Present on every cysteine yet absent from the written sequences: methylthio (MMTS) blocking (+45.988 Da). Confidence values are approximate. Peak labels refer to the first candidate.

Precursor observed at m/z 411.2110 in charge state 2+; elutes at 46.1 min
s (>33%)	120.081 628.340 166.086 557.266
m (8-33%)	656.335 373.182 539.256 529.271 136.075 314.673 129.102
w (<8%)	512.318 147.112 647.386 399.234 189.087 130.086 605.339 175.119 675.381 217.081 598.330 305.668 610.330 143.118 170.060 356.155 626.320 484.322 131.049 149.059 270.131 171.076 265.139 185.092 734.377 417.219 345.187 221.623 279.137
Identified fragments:
166.086: y1 +F
605.339: y5
734.377: y6 +E
217.081: b2 +SE
373.182: b3 +R
557.266: b5 +PS
279.137: b5^2
656.335: b6 +V
356.155: b3-17
539.256: b5-18
270.131: b5-18^2
189.087: a2
345.187: a3
529.271: a5
628.340: a6
185.092: internal PS
120.081: immonium F
Peptide call: SERPSVF [0.98]
Mods: none
Formula: C36H56N10O12
Bonds covered: 5 of 6
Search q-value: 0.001
Precursor neutral mass: 820.407 Da
Termini: one end was not made by the enzyme
Residues the ladder does not order: P4-S5

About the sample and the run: The sample material stems from Marchantia polymorpha. The peptides come from proteins digested with trypsin. The instrument was Orbitrap Exploris 480, and the fragmentation method was HCD.